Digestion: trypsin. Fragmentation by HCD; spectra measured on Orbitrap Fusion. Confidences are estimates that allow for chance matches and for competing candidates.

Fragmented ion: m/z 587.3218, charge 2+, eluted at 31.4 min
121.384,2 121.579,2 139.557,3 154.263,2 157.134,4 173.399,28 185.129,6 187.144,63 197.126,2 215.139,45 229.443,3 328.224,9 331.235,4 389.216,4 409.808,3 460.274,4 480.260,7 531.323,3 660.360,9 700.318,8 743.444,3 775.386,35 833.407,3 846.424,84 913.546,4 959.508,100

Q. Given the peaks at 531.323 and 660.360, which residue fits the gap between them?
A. The match is glutamate (E): gap 129.037, residue mass 129.043.

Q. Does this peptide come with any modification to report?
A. Yes. Modification entry: deamidation on Q8.

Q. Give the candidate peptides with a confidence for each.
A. TLIADEAQ[Deamidated]AIK
Match probability: 98%

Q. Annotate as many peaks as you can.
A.
- int(IA-CO), 157.134
- int(IA), 185.129
- a2, 187.144
- b2-H2O, 197.126
- b2, 215.139
- b3, 328.224
- y3, 331.235
- y4, 460.274
- y9^2, 480.260
- y5, 531.323
- y6, 660.360
- y7, 775.386
- y8, 846.424
- y9, 959.508

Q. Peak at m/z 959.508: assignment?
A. Identity of m/z 959.508: y9 - the last 9 residues (IADEAQAIK), charge 1+.

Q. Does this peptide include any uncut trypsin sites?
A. No missed cleavages.